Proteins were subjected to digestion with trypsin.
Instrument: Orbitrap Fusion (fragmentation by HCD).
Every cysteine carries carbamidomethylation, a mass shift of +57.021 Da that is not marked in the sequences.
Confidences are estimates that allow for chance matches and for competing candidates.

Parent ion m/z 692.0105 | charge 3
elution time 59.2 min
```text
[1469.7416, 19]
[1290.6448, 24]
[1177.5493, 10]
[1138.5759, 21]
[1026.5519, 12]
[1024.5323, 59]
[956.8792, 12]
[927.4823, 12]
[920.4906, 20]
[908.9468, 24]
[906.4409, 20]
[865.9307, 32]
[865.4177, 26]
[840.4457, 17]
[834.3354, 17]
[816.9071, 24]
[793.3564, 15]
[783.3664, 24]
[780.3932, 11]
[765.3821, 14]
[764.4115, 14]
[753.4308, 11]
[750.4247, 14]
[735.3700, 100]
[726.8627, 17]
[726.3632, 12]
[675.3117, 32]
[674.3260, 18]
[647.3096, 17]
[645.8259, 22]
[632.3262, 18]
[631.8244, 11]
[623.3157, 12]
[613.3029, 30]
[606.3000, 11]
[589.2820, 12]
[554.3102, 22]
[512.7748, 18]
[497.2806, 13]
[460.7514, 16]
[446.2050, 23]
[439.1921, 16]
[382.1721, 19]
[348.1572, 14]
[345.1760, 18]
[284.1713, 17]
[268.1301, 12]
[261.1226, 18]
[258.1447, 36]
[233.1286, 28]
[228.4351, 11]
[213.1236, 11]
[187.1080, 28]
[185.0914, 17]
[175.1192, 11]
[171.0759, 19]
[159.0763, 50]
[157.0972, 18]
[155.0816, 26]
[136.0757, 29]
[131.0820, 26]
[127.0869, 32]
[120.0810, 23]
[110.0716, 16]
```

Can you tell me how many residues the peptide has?
It has 20 residues.

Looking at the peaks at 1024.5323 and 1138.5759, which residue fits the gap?
The interval measures 114.0436 and matches asparagine (N), residue mass 114.0429.

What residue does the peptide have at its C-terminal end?
Lysine, written K.

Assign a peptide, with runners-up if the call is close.
SAVSPYPSFNPSSDVAALHK - 99%

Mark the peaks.
y2 (284.1713), y7 (753.4308), y8 (840.4457), y9 (927.4823), y10 (1024.5323), y10++ (512.7748), y11 (1138.5759), y14 (1469.7416), y14++ (735.3700), y15++ (816.9071), y16++ (865.4177), y17++ (908.9468), y17+++ (606.3000), b2 (159.0763), b3 (258.1447), b4 (345.1760), y14-H2O++ (726.3632), y14-NH3++ (726.8627), a2 (131.0820), int(SP-CO) (157.0972), int(SP) (185.0914), int(VS) (187.1080), int(PY-CO) (233.1286), int(PY) (261.1226), int(SPY) (348.1572), int(PSFN) (446.2050), imm(H) (110.0716), imm(F) (120.0810), imm(Y) (136.0757)